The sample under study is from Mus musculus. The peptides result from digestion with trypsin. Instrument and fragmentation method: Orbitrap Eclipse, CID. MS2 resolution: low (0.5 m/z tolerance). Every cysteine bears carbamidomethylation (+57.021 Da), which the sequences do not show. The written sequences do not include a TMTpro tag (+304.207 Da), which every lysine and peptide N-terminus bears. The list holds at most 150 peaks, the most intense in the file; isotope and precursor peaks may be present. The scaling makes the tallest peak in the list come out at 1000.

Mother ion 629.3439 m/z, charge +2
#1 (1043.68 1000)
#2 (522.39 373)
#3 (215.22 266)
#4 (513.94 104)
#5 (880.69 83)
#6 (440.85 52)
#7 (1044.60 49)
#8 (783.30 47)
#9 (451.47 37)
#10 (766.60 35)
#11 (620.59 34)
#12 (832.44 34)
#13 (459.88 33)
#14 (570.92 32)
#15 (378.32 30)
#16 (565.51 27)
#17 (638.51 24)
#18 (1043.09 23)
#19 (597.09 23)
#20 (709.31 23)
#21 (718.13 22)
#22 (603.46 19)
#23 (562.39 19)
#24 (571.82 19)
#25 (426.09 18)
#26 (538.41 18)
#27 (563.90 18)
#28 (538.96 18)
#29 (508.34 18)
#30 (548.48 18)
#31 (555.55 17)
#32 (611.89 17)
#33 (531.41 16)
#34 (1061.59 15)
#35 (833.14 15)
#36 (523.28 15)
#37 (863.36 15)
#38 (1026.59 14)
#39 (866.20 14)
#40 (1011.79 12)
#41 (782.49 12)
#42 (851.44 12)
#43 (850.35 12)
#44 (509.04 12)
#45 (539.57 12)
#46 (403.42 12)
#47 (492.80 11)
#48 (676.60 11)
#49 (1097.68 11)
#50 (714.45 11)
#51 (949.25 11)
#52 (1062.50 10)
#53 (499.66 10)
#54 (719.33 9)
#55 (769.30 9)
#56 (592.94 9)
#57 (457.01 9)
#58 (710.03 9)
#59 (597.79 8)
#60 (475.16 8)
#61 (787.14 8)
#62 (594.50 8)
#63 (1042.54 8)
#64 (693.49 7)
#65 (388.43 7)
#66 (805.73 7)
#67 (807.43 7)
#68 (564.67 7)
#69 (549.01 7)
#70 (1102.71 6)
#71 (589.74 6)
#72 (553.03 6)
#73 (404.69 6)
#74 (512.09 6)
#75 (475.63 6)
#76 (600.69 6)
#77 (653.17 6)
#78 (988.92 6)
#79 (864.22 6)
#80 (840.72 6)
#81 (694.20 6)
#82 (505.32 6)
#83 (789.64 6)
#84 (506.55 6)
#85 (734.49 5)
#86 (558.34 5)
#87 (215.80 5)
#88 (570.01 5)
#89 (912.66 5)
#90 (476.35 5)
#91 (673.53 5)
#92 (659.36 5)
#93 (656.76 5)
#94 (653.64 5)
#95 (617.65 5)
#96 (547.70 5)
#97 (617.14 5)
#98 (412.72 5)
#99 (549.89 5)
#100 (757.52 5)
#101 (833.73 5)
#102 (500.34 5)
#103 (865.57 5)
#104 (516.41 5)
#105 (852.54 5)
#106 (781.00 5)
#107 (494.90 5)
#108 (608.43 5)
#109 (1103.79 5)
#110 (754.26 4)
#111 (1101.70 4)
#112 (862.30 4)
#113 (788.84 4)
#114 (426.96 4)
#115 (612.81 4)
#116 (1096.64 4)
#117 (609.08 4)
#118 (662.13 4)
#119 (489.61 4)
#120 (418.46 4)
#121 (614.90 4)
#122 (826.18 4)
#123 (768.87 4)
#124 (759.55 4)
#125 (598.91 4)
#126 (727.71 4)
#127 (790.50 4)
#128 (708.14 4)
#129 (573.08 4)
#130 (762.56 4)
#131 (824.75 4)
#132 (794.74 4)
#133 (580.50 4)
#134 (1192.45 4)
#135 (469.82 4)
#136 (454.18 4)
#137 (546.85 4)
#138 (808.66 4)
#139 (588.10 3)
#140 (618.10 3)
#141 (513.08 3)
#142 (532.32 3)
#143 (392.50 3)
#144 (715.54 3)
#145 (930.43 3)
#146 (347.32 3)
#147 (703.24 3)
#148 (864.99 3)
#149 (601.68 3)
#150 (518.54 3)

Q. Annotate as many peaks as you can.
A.
y2 +PV: 215.22
y3 +Y: 378.32
b3 +SFV: 638.51
b4 +Q: 766.60
b5 +N: 880.69
b6 +Y: 1043.68
b6 isotope: 1044.60

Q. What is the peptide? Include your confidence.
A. SFVQNYPV
Match confidence: 0.99

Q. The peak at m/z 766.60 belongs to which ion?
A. The annotation at m/z 766.60 is b4, which stands for the first 4 residues (SFVQ), charge 1+.